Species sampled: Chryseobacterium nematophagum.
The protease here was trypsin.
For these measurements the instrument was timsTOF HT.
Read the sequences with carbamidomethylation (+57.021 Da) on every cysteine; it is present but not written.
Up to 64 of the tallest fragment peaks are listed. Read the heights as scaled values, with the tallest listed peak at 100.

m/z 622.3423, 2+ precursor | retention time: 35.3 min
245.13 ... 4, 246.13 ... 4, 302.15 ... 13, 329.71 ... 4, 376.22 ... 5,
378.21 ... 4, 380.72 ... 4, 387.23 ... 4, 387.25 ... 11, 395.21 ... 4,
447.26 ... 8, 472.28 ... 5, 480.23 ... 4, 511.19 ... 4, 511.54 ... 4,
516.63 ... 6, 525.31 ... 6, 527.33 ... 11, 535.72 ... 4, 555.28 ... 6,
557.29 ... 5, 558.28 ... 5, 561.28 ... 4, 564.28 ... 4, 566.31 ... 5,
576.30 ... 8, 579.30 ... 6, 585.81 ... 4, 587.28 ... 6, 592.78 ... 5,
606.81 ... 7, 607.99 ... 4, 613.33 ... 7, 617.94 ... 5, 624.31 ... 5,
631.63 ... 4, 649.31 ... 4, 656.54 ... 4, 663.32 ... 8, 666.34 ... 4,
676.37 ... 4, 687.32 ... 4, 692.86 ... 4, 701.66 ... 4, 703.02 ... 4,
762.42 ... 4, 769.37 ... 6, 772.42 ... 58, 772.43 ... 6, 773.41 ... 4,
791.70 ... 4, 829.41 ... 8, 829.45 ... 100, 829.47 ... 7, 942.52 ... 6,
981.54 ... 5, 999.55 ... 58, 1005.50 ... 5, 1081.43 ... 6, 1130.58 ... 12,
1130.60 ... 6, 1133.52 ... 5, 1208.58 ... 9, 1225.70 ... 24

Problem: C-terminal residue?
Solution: K, lysine.

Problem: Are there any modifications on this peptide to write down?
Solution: No modification to report.

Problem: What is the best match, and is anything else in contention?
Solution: IMGIGPVEATQK 0.99

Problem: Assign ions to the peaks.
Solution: b2 (245.13), b3 (302.15), y3 (376.22), y4 (447.26), y11-NH3^2 (557.29), y5-H2O (558.28), y5 (576.30), precursor-H2O^2 (613.33), y7 (772.42), y8 (829.45), y9 (942.52), y10-H2O (981.54), y10 (999.55), y11 (1130.58)

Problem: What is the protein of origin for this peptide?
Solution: Beta-ketoadipyl-CoA thiolase (pcaF, A0A3M7LEH3), residues 294 to 305.

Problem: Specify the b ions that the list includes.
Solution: b2 and b3.

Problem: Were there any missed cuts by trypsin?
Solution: None present.